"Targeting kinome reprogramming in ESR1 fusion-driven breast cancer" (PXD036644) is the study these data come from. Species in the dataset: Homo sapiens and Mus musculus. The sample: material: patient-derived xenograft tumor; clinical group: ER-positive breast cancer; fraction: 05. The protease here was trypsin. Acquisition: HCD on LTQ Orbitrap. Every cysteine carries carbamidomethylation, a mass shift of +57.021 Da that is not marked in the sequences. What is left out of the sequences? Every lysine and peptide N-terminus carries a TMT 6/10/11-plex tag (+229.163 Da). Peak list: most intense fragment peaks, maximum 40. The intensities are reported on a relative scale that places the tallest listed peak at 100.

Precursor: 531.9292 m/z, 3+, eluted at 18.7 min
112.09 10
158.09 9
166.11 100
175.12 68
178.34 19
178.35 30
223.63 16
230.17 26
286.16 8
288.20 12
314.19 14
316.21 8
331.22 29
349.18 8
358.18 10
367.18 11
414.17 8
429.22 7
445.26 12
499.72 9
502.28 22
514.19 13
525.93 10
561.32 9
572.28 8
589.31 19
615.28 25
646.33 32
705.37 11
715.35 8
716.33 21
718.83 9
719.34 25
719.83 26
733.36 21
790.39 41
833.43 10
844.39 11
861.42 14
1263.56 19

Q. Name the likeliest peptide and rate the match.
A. {"TNGSGSGATGEDRR": "99%"}

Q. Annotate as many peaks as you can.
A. y1 = 175.12, y2++ = 166.11, y3++ = 223.63, y6++ = 367.18, b1 = 331.22, b2 = 445.26, b3 = 502.28, b4 = 589.31, b5 = 646.33, b6 = 733.36, b7 = 790.39, b8 = 861.42, b12 = 1263.56, y1-NH3 = 158.09, y2-NH3 = 314.19, y3-NH3 = 429.22, y5-NH3 = 615.28, y6-H2O++ = 358.18, b8-NH3 = 844.39, a4 = 561.32, a6 = 705.37, a8 = 833.43, prec-H2O+++ = 525.93, imm(R-NH3) = 112.09, cleaved tag = 230.17

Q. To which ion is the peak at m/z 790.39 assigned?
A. m/z 790.39 represents b7, namely the first 7 residues (TNGSGSG), charge 1+.